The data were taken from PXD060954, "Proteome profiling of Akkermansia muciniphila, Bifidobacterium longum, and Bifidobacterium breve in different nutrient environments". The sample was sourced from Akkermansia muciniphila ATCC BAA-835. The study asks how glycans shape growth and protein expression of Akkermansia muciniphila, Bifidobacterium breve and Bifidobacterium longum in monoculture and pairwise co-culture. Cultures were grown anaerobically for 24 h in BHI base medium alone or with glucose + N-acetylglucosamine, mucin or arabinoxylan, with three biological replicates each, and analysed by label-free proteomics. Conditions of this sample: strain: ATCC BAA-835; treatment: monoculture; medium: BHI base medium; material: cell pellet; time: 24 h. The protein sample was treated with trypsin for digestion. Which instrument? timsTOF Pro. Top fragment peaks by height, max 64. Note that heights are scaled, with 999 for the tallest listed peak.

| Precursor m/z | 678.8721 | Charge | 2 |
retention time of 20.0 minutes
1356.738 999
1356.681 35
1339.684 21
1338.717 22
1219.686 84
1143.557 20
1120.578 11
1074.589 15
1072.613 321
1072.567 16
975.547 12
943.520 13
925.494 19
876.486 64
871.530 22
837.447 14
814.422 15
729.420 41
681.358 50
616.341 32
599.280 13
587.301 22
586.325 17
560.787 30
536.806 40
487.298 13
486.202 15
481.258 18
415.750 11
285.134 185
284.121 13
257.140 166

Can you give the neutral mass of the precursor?
Computed: 1355.730 Da. Method: (m/z − 1.00728) × 2.

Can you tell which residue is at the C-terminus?
Arginine, i.e. R.

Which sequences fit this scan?
HFPVFIEVVNR - almost certain, 99%

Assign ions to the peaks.
487.298 y4
616.341 y5
729.420 y6
876.486 y7
975.547 y8
1072.613 y9
536.806 y9++
1219.686 y10
285.134 b2
481.258 b4
257.140 a2
1356.738 precursor
586.325 internal PVFIE

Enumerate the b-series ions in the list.
b2 and b4.

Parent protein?
Lipid-A-disaccharide synthase (Amuc_2052, B2UP91), residues 200 to 210.

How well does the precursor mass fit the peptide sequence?
Error -3.9 ppm vs. calculated m/z 678.8748.